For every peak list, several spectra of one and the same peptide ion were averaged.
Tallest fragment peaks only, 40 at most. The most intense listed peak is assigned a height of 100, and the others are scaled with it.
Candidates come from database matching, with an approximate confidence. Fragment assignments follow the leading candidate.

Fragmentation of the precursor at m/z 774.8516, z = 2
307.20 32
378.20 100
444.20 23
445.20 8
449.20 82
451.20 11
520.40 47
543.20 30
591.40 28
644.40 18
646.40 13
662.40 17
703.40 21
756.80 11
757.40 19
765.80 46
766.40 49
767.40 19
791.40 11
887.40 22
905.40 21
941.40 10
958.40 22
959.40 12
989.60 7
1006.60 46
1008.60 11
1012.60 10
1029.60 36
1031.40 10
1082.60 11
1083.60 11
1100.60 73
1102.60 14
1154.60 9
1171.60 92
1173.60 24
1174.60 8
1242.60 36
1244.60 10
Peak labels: {"y3": 378.20, "b12": 1171.60, "y4": 449.20, "b11": 1100.60, "y5": 520.40, "y10": 1006.60, "prec-H2O++": 765.80, "b13": 1242.60, "b10": 1029.60, "y2": 307.20, "b5": 543.20, "y6": 591.40, "b4": 444.20, "b8": 887.40, "b9": 958.40, "y9": 905.40, "y14++": 703.40, "b6": 644.40, "y7": 662.40, "b9 isotope": 959.40, "y8": 791.40, "b11-NH3": 1083.60, "b11-H2O": 1082.60, "b10-NH3": 1012.60, "b9-NH3": 941.40, "b12-NH3": 1154.60, "b4 isotope": 445.20, "y10-NH3": 989.60}
Candidate sequences:
- [Acetyl]-TDQGVTNEAAAAAC[Carbamidomethyl]K - near certain
Mods: acetylation on the N-terminus and carbamidomethylation on C14
Calculated mass: 1547.6886 Da
Cleavages seen: 11 of 14
Order taken from the database: D2-G4, C14-K15

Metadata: The sample is from Danio rerio. Fragmentation = CID. Fragment m/z values are accurate only to about 0.5.